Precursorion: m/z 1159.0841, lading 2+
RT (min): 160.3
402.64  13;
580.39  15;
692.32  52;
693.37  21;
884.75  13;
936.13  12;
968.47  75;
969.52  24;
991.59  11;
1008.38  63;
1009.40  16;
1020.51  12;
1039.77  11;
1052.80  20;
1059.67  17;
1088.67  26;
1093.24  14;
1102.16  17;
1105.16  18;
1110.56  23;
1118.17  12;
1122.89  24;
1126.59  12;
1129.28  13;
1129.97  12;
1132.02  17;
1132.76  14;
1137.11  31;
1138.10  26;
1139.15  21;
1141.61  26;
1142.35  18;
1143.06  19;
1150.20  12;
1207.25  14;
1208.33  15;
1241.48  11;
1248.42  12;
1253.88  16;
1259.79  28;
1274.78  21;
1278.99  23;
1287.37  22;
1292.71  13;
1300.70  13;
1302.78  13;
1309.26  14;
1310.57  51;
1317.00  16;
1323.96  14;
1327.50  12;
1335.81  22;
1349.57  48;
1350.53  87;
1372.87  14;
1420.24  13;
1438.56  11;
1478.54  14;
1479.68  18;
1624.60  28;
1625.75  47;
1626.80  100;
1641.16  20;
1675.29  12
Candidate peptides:
1) (+229.16)-ALYDFEPEN(+0.98)EGELGFK(+229.16) [probable]
PTMs: a TMT 6/10/11-plex tag on the N-terminus, deamidation on N9 and a TMT 6/10/11-plex tag on K16 | Elemental formula: C101[13C]8H159N19[15N]2O34 | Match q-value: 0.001 | From protein: Endophilin-A1 (SH3GL2, Q99962) | Location: 297-312
Matched peaks: 580.39 y3; 692.32 b4; 693.37 y4; 968.47 b6; 969.52 b6 isotope; 1008.38 y7; 1009.40 y7 isotope; 1150.20 prec-H2O++; 1349.57 y10; 1438.56 b10; 1478.54 b11-NH3 or y11; 1624.60 b12; 1625.75 y12

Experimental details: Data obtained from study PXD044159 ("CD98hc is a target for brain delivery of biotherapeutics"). The analysed material came from Homo sapiens. The digestion used trypsin. MS2 spectra: CID, acquired on Orbitrap Fusion. Fragments were measured at unit resolution, so match them within 0.5 m/z.